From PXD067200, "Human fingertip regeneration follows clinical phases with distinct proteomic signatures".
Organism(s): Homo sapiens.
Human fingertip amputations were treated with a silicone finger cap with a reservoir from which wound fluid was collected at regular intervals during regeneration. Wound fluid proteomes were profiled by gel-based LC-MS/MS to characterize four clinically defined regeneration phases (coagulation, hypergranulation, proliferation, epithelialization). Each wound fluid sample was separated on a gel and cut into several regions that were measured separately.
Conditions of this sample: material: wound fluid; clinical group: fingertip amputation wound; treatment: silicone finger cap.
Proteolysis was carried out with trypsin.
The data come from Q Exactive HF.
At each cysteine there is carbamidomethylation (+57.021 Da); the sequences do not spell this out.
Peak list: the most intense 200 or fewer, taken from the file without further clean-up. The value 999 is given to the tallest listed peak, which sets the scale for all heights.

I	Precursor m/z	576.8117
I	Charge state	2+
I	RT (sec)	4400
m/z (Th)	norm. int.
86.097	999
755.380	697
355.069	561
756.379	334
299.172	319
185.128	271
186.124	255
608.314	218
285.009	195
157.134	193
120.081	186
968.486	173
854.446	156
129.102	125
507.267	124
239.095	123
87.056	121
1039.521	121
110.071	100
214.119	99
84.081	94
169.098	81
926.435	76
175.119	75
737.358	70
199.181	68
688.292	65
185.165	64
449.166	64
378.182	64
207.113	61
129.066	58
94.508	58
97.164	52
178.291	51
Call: IANVFTNAFR
ID confidence: high, 99%
Mods: none
Bond coverage: 7 of 9
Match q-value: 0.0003
Source protein: Myeloperoxidase (MPO, P05164)
Organism: Homo sapiens
Observed mass: 1151.609 Da
Residues whose order the peaks leave open: N7-F9
Annotation: y1 175.12, y4 507.27, y5 608.31, y6 755.38, y7 854.45, y8 968.49, y9 1039.52, b2 185.13, b3 299.17, y6-H2O 737.36, a2 157.13, internal-NV-CO 186.12, internal-NV 214.12, immonium L/I 86.10, immonium N 87.06, immonium F 120.08, y6 M+1 756.38